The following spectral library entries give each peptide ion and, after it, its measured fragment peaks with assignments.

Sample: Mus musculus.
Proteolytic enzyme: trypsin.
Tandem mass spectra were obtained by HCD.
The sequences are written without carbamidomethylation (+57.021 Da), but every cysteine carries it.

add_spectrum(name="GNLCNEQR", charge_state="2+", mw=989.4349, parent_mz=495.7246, peakList=[(72.081,23),(84.081,37),(86.097,53,"imm(L/I)"),(110.072,30),(127.050,24),(129.102,48),(130.086,17),(131.118,7),(133.044,12,"imm(C(cam))"),(136.076,9),(147.113,28),(155.045,24,"b2-NH3"),(171.150,7),(172.072,100,"b2"),(175.119,39,"y1"),(200.139,11),(216.123,30),(226.118,11),(240.135,30),(257.158,7,"a3"),(261.028,7),(268.130,14,"b3-NH3"),(274.122,8,"int(LC)"),(285.154,40,"b3"),(286.152,10,"y2-NH3"),(303.176,37,"y2"),(337.152,8),(380.700,9),(390.195,7),(400.548,7),(410.192,9,"y6++"),(422.212,8),(432.220,18,"y3"),(487.259,8),(529.233,8,"y4-NH3"),(546.262,82,"y4"),(562.284,8),(706.296,53,"y5"),(819.371,21,"y6"),(979.307,7)])
Probability: 99%

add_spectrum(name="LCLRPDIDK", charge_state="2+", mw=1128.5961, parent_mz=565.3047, peakList=[(84.045,19),(84.081,59,"imm(K-NH3)"),(86.097,85,"imm(L/I)"),(101.071,16),(102.055,15),(104.053,20),(110.072,80),(117.103,16),(120.081,22),(129.102,100,"y1-H2O"),(130.086,44,"y1-NH3"),(131.118,14),(136.076,91),(147.113,87,"y1"),(173.128,17),(175.119,37),(195.088,14),(201.123,18),(215.140,22),(216.054,22),(223.155,29),(228.134,26),(251.103,14),(251.150,21),(262.140,23,"y2"),(272.172,19),(274.121,14,"b2"),(285.652,23),(288.203,25),(375.225,17,"y3"),(446.269,19),(500.682,25),(543.304,15,"b4"),(555.724,26),(570.298,80),(627.314,17),(755.385,35,"b6"),(774.441,15),(903.486,32),(983.490,20,"b8")])
Probability: 99%

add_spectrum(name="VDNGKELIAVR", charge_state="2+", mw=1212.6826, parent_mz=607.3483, peakList=[(84.045,20,"imm(E-H2O)"),(84.081,47,"imm(K-NH3)"),(86.097,84,"imm(L/I)"),(101.071,19),(110.071,48),(120.081,82),(129.102,100),(130.086,28),(136.076,59),(147.113,61),(175.119,62,"y1"),(187.107,16,"a2"),(201.123,17),(215.102,16,"b2"),(215.139,14),(216.089,29),(225.043,23),(233.164,63),(234.144,16),(239.093,23),(242.149,35),(251.103,15),(261.159,31),(270.144,15),(348.201,16),(458.308,14,"y4"),(461.245,21),(500.295,32,"y9++"),(557.810,19,"y10++"),(571.390,17,"y5"),(576.273,19),(589.267,22),(597.790,14),(598.310,15),(598.812,16),(663.305,31),(700.434,40,"y6"),(823.331,27),(943.514,16),(952.382,31)])
Probability: 99%